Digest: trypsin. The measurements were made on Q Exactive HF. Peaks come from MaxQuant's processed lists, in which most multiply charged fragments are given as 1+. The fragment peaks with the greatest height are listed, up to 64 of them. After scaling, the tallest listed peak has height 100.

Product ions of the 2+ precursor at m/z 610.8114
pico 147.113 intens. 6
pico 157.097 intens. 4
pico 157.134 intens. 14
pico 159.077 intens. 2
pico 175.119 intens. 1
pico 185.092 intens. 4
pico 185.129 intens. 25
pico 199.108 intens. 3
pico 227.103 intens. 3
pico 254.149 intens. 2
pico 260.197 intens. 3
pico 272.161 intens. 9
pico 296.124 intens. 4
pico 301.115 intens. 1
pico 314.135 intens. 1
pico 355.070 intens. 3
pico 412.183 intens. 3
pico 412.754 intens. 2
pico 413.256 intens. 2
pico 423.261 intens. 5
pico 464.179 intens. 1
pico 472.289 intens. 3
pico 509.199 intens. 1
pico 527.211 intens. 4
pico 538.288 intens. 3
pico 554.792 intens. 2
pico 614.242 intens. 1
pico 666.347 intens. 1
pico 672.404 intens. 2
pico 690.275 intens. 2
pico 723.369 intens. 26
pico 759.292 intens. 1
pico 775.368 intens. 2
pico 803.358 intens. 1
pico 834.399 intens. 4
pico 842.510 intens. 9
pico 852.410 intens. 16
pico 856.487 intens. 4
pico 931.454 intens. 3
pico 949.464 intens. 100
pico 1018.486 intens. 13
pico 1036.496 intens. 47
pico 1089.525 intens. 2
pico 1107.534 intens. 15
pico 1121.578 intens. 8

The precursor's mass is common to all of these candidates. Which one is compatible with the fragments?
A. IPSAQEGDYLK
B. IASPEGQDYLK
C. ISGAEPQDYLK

The peptide is IASPEGQDYLK (B). Match counts for b and y ions: 6 for A, 12 for B and 6 for C.

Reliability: firm, 99%
Fragment annotation: 147.113: y1; 157.097: int SP-CO; 157.134: a2; 159.077: int AS; 185.092: int SP; 185.129: b2; 199.108: int PE-CO; 227.103: int PE; 254.149: b3-H2O; 260.197: y2; 272.161: b3; 296.124: int SPE-H2O; 301.115: int GQD; 314.135: int SPE; 412.183: int PEGQ; 423.261: y3; 464.179: int GQDY; 527.211: int PEGQD; 538.288: y4; 666.347: y5; 690.275: int PEGQDY; 723.369: y6; 834.399: y7-H2O; 852.410: y7; 931.454: y8-H2O; 949.464: y8; 1018.486: y9-H2O; 1036.496: y9; 1089.525: y10-H2O; 1107.534: y10